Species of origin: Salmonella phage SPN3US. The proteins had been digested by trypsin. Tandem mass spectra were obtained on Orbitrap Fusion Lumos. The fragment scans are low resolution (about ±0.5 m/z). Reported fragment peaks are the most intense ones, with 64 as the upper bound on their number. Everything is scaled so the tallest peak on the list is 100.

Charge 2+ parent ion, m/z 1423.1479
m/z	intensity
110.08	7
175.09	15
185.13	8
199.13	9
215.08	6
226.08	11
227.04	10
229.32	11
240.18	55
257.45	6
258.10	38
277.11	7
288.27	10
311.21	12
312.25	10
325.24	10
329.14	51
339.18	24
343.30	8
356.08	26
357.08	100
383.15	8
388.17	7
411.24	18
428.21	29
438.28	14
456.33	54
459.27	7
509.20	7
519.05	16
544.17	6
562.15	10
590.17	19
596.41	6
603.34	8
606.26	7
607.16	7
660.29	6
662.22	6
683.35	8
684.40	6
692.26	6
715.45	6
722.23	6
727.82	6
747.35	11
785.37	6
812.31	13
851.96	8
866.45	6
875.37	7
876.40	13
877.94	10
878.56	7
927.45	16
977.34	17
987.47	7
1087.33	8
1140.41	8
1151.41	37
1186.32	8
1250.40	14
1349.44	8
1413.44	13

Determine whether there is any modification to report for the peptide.
Yes. Reportable: carbamidomethylation on C11, carbamidomethylation on C16 and oxidation on M21.

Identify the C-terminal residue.
Arginine [R].

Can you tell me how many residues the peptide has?
The peptide is 25 residues long.

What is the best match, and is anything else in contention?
{"GSLVVPEEYAC(+57.02)QVYVC(+57.02)DESGM(+15.99)PALR": "very strong"}

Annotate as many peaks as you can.
175.09 → y1
240.18 → b3-H2O
258.10 → b3
288.27 → y2
329.14 → a4
339.18 → b4-H2O
357.08 → b4
428.21 → a5
438.28 → b5-H2O or y4-H2O
456.33 → y4 or b5
603.34 → y5
660.29 → y6
747.35 → y7
876.40 → y8
927.45 → y16-H2O(2+)
1151.41 → y10
1250.40 → y11
1413.44 → y12

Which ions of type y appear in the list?
y1, y2, y5, y6, y7, y8, y10, y11 and y12.

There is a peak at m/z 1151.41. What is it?
The ion observed at m/z 1151.41 is y10. It represents the last 10 residues (CDESGMPALR), charge 1+.

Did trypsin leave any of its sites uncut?
Zero.